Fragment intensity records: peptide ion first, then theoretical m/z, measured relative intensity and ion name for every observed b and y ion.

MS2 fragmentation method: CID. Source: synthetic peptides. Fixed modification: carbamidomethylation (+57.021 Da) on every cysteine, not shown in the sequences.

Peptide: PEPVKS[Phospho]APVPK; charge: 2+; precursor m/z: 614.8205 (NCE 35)
	227.103: 4 b2+
	244.166: 8 y2+
	423.224: 2 b4+
	440.287: 3 y4+
	453.246: 11 y8++
	501.773: 31 y9++
	511.324: 4 y5+
	551.319: 4 b5+
	566.294: 100 y10++
	678.322: 3 y6+
	806.417: 1 y7+
	905.486: 4 y8+
	985.475: 6 b9+
	1002.538: 6 y9+

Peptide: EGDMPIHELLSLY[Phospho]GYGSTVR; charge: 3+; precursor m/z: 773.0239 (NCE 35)
	260.148: 3 y5++
	274.187: 4 y2+
	302.098: 2 b3+
	370.190: 3 y7++
	375.235: 11 y3+
	390.671: 2 b7++
	433.139: 5 b4+
	455.192: 3 b8++
	462.267: 35 y4+
	491.705: 7 y8++
	511.734: 5 b9++
	519.289: 64 y5+
	530.192: 4 b5+
	548.247: 63 y9++
	568.276: 19 b10++
	591.763: 96 y10++
	611.792: 20 b11++
	643.276: 13 b6+
	648.305: 18 y11++
	668.334: 14 b12++
	682.352: 43 y6+
	739.373: 96 y7+
	780.334: 13 b7+
	789.849: 14 b13++
	818.360: 21 b14++
	837.898: 9 y14++
	894.440: 14 y15++
	899.892: 30 b15++
	909.377: 4 b8+
	928.402: 26 b16++
	942.966: 32 y16++
	971.918: 10 b17++
	982.403: 100 y8+
	1008.487: 17 y17++
	1022.461: 19 b9+
	1066.000: 8 y18++
	1071.976: 7 b19++
	1094.511: 13 y19++
	1095.487: 14 y9+
	1135.545: 60 b10+
	1182.519: 11 y10+
	1222.577: 9 b11+
	1295.603: 1 y11+
	1335.661: 4 b12+

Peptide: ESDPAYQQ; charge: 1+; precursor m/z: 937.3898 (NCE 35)
	275.135: 8 y2+
	332.109: 2 b3+
	438.198: 13 y3+
	500.199: 3 b5+
	606.288: 88 y5+
	663.262: 47 b6+
	721.315: 12 y6+
	791.321: 100 b7+

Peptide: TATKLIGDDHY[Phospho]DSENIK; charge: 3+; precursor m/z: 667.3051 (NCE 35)
	252.145: 2 y4++
	258.163: 1 b5++
	260.197: 4 y2+
	274.140: 2 b3+
	295.661: 1 y5++
	343.216: 4 b7++
	353.174: 1 y6++
	374.240: 7 y3+
	402.235: 3 b4+
	458.243: 2 b9++
	474.689: 3 y7++
	503.282: 8 y4+
	515.319: 14 b5+
	526.772: 7 b10++
	543.219: 26 y8++
	590.314: 19 y5+
	600.732: 58 y9++
	628.403: 40 b6+
	648.287: 36 b11++
	658.246: 100 y10++
	685.424: 4 b7+
	686.756: 35 y11++
	705.341: 19 y6+
	743.298: 35 y12++
	749.317: 3 b13++
	799.840: 39 y13++
	800.451: 52 b8+
	813.838: 10 b14++
	863.888: 16 y14++
	870.859: 21 b15++
	914.412: 27 y15++
	915.478: 23 b9+
	927.401: 12 b16++
	948.371: 12 y7+
	949.930: 8 y16++
	1085.430: 2 y8+
	1200.457: 2 y9+
	1372.505: 2 y11+

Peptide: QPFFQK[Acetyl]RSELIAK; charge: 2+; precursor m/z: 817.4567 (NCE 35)
	331.234: 15 y3+
	373.187: 7 b3+
	408.751: 3 y7++
	444.318: 26 y4+
	487.764: 3 b7++
	493.803: 1 y8++
	520.255: 2 b4+
	557.833: 5 y9++
	573.361: 8 y5+
	595.801: 5 b9++
	631.367: 9 y10++
	648.314: 4 b5+
	652.343: 24 b10++
	660.393: 12 y6+
	704.901: 46 y11++
	708.885: 28 b11++
	744.404: 100 b12++
	753.427: 56 y12++
	974.521: 2 b7+
	986.599: 7 y8+
	1061.553: 3 b8+
	1114.658: 6 y9+
	1190.595: 17 b9+
	1261.726: 7 y10+
	1303.679: 11 b10+
	1408.795: 9 y11+
	1416.763: 21 b11+
	1487.801: 10 b12+
	1505.848: 3 y12+

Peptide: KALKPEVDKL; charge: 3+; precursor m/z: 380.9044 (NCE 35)
	132.102: 3 y1+
	260.197: 4 y2+
	350.697: 8 y6++
	375.224: 100 y3+
	414.745: 2 y7++
	441.318: 7 b4+
	471.287: 9 y8++
	474.292: 2 y4+
	506.806: 55 y9++
	700.388: 8 y6+
	881.509: 2 b8+

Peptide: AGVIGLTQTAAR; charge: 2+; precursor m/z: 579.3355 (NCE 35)
	175.119: 3 y1+
	228.134: 18 b3+
	246.156: 17 y2+
	317.193: 13 y3+
	341.218: 19 b4+
	380.719: 1 y7++
	398.240: 16 b5+
	409.230: 1 y8++
	418.241: 23 y4+
	465.772: 43 y9++
	511.324: 35 b6+
	515.306: 5 y10++
	543.817: 2 y11++
	546.299: 27 y5+
	612.372: 12 b7+
	647.347: 60 y6+
	740.430: 12 b8+
	760.431: 24 y7+
	817.453: 100 y8+
	841.478: 10 b9+
	912.515: 15 b10+
	930.537: 12 y9+
	983.552: 8 b11+

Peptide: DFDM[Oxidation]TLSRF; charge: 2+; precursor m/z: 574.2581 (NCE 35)
	166.086: 6 y1+
	263.103: 18 b2+
	322.187: 28 y2+
	378.130: 12 b3+
	385.697: 2 y6++
	409.219: 80 y3+
	443.210: 20 y7++
	491.719: 100 b8++
	516.745: 7 y8++
	522.303: 31 y4+
	525.165: 16 b4+
	623.351: 30 y5+
	626.213: 12 b5+
	739.297: 28 b6+
	770.387: 16 y6+
	826.329: 11 b7+
	885.413: 40 y7+
	982.430: 40 b8+

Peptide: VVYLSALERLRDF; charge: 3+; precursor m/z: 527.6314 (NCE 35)
	199.144: 4 b2+
	362.207: 2 b3+
	510.285: 3 y8++
	553.801: 5 y9++
	610.343: 4 y10++
	691.875: 100 y11++
	708.404: 2 b12++
	741.409: 4 y12++

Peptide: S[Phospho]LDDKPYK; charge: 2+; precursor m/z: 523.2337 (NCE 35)
	268.166: 3 y4++
	281.090: 19 b2+
	310.176: 8 y2+
	325.679: 8 y5++
	368.649: 3 b6++
	383.193: 29 y6++
	396.117: 20 b3+
	407.229: 73 y3+
	439.735: 100 y7++
	450.181: 14 b7++
	511.144: 75 b4+
	535.324: 90 y4+
	639.239: 14 b5+
	650.351: 49 y5+
	736.291: 5 b6+
	765.378: 44 y6+
	878.462: 4 y7+
	899.355: 19 b7+

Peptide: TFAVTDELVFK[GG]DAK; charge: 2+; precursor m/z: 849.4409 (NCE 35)
	249.123: 8 b2+
	320.160: 22 b3+
	333.177: 16 y3+
	419.229: 10 b4+
	520.277: 4 b5+
	532.293: 2 y8++
	575.315: 38 y4+
	589.806: 4 y9++
	635.304: 9 b6+
	640.330: 7 y10++
	683.356: 2 b11++
	689.864: 16 y11++
	722.383: 100 y5+
	725.383: 33 y12++
	740.870: 2 b12++
	764.346: 16 b7+
	776.388: 19 b13++
	798.917: 7 y13++
	821.452: 71 y6+
	877.430: 16 b8+
	934.536: 23 y7+
	976.499: 22 b9+
	1063.578: 24 y8+
	1123.567: 11 b10+
	1178.605: 28 y9+
	1279.653: 65 y10+
	1365.705: 10 b11+
	1378.721: 12 y11+
	1449.758: 8 y12+
	1480.732: 12 b12+
	1551.769: 5 b13+